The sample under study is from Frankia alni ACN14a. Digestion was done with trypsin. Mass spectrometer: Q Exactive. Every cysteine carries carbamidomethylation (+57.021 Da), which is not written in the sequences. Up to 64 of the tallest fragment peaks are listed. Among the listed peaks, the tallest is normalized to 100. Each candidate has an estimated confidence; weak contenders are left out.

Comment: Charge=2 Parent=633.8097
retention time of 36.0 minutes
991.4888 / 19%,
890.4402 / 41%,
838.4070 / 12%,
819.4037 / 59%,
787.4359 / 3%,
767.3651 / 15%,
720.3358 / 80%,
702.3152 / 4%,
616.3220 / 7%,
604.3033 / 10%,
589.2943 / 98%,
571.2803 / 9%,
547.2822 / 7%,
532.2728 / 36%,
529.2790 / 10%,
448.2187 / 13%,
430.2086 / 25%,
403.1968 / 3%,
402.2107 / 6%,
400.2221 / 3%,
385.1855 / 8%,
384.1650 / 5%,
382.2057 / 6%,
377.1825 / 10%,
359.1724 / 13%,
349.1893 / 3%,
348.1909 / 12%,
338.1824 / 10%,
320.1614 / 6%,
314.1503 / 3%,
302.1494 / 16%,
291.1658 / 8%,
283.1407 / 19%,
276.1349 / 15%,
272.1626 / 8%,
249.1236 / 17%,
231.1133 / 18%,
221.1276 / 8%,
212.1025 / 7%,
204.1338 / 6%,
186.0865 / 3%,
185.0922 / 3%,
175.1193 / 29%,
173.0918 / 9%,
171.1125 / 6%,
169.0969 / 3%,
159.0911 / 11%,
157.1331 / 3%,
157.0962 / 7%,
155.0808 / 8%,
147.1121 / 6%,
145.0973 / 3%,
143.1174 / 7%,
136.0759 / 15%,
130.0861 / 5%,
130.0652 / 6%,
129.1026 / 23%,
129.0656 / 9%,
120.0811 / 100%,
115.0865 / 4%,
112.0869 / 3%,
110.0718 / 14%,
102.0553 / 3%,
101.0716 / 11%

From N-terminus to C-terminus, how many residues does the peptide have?
Residues: 14.

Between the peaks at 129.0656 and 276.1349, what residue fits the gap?
The gap is 147.0693, which matches phenylalanine (F), residue mass 147.0684.

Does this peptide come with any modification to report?
No, there is none to report.

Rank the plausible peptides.
GAFTAVMGPSGSGK
Chance of being right: 99%

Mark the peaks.
ion	m/z
y1	147.1121
y2	204.1338
y3	291.1658
y4	348.1909
y6	532.2728
y7	589.2943
y8	720.3358
y9	819.4037
y10	890.4402
y11	991.4888
b2	129.0656
b3	276.1349
b4	377.1825
b5	448.2187
b6	547.2822
y1-H2O	129.1026
y1-NH3	130.0861
y7-H2O	571.2803
b4-H2O	359.1724
b5-H2O	430.2086
b6-H2O	529.2790
a2	101.0716
a4	349.1893
internal AV-CO	143.1174
internal TA-CO	145.0973
internal GP	155.0808
internal PS-CO	157.0962
internal AV	171.1125
internal TA	173.0918
internal PS	185.0922
internal FT-CO	221.1276
internal FT-H2O	231.1133
internal FT	249.1236
internal TAV	272.1626
internal AFT-H2O	302.1494
internal AFT	320.1614
immonium F	120.0811